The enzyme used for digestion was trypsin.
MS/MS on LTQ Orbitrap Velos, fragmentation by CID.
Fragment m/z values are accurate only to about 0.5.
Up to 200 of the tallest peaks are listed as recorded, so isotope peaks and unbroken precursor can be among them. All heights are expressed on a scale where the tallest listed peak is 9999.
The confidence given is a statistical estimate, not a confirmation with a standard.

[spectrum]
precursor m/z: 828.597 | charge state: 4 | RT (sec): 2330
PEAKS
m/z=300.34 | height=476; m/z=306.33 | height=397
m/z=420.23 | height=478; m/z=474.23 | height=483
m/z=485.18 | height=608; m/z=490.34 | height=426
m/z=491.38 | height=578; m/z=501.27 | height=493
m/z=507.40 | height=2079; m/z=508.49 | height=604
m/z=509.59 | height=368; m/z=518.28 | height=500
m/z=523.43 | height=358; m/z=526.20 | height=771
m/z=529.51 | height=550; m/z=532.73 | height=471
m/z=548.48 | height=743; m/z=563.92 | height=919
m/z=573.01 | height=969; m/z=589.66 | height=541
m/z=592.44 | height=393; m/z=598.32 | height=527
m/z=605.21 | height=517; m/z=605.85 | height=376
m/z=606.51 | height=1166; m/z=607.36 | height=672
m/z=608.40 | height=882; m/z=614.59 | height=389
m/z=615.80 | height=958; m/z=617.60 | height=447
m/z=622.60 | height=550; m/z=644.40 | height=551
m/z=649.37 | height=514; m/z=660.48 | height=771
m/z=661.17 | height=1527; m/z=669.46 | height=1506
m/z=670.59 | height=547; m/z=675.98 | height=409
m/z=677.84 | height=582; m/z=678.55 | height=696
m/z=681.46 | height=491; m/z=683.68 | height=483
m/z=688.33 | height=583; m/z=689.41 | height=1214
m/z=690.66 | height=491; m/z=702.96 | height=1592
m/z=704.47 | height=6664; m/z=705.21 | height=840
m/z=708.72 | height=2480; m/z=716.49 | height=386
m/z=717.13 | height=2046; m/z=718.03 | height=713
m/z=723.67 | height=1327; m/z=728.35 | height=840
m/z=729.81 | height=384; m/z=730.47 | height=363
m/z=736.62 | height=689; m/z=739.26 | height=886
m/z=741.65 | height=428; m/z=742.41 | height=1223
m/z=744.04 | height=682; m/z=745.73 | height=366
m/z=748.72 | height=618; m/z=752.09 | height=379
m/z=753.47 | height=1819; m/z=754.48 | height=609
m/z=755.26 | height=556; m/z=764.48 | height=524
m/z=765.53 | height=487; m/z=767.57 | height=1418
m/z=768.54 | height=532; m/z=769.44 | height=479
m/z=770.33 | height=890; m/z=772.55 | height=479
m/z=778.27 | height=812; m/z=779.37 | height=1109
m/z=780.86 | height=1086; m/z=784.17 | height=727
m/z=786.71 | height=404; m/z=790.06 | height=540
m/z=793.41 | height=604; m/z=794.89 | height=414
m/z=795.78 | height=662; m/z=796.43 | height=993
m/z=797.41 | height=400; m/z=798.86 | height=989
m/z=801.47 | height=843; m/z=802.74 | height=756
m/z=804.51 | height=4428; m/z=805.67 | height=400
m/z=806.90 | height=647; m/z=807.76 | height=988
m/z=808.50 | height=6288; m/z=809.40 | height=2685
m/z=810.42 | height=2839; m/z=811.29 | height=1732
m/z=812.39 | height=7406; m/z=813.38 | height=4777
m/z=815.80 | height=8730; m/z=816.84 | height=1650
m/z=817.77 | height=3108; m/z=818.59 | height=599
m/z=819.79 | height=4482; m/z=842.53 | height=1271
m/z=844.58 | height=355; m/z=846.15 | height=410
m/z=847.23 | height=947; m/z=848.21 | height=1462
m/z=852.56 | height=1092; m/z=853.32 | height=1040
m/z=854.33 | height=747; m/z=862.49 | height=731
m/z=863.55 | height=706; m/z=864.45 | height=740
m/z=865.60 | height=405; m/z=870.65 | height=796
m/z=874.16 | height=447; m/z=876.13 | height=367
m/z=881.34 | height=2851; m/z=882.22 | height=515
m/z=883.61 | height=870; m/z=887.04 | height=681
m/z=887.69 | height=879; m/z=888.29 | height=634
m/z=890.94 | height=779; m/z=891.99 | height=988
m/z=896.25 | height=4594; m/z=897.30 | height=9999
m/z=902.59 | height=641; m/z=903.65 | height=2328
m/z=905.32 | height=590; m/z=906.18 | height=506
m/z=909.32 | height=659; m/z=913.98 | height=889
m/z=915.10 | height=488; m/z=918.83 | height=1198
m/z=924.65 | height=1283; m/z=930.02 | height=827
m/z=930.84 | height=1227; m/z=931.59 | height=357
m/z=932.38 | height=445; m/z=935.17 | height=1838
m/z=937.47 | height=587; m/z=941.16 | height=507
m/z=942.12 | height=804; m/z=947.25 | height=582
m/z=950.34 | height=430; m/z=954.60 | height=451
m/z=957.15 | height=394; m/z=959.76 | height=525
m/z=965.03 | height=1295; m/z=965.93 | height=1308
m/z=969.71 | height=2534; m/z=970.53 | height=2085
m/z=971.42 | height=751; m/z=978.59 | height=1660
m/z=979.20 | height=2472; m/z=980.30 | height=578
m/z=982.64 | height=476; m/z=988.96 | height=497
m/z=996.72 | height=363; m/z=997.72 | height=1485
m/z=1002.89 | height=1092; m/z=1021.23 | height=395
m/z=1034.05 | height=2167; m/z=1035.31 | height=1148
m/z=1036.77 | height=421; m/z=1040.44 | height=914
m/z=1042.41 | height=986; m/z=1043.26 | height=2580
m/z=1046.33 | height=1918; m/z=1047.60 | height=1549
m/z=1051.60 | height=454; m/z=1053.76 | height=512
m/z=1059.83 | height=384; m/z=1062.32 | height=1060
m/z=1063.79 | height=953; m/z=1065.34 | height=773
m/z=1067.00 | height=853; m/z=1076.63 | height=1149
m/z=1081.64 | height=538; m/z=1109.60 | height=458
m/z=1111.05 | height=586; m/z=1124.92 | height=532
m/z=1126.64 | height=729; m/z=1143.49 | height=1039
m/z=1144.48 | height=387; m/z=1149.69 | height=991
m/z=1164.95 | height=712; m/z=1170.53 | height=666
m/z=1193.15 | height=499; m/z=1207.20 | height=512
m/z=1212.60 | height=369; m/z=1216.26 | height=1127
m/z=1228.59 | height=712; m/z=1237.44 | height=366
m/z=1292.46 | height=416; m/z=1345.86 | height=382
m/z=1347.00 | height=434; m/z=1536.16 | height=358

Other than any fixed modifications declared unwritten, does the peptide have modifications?
Yes, modified as follows: oxidation on M24.

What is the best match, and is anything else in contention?
RGHNDGEDSLTHTDVSSFQTMDQM[Oxidation]VSNMR
Estimated probability: 0.85
Lower-ranked matches: RGHNDGEDSLTHTDVSSFQTMDQMVSNM[Oxidation]R - 0.05; RGHNDGEDSLTHTDVSSFQTM[Oxidation]DQMVSNMR - 0.05
Positional isomers that this scan does not fully resolve.

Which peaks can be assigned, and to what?
817.77: b_15(2+)
881.34: b_8 or y_7
969.71: b_18-H2O(2+)
507.40: y_4
753.47: y_6
965.03: b_26(3+)
606.51: y_5
1216.26: y_21(2+) or b_22(2+)
852.56: b_16-H2O(2+)
1149.69: b_21-H2O(2+)
1042.41: b_19(2+)
1228.59: y_10
754.48: y_6 M+1
508.49: y_4 M+1
1081.64: b_10
420.23: y_3
306.33: y_2

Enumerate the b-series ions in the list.
b10, b15, b19 and b26.

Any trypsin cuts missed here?
The sequence shows 1: after R1.

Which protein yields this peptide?
Myeloid leukemia factor 1 (MLF1, P58340), residues 55 to 83.